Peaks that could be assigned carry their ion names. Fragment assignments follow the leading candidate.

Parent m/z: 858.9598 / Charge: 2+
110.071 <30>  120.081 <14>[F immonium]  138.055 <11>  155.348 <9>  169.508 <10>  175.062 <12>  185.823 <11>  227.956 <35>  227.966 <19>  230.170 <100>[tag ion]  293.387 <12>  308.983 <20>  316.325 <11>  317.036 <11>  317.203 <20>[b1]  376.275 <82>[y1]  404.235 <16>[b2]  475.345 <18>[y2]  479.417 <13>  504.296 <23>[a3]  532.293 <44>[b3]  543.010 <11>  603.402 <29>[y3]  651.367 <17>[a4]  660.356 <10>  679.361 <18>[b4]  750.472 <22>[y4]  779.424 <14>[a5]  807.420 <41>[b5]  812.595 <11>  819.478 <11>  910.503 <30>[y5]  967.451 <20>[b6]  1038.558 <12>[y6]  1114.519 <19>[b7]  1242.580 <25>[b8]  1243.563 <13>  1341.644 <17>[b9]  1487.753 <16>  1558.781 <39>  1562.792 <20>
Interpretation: [TMT6plex]-SSQFQC[Carbamidomethyl]FQVK[TMT6plex]
ID confidence: 99%
Modified residues: a TMT 6/10/11-plex tag on the N-terminus, carbamidomethylation on C6 and a TMT 6/10/11-plex tag on K10
Formula: C71[13C]8H123N17[15N]2O21S
Intensity explained: 64%
Backbone bonds with an ion: 9 of 9
Protein: Enhancer of mRNA-decapping protein 4 homolog (Ge-1, Q9VKK1)
Protein positions: 276-285
Protein's organism: Drosophila melanogaster

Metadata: Origin (species): Drosophila melanogaster. Sample conditions: material: embryos; time: 18-24 h after egg laying; extract: anti-HA immunoprecipitation; mixed conditions: BRWD3-HA IP and Oregon-R control IP, 3 replicates each. Cleavage enzyme: trypsin. Acquisition: HCD on Orbitrap Fusion.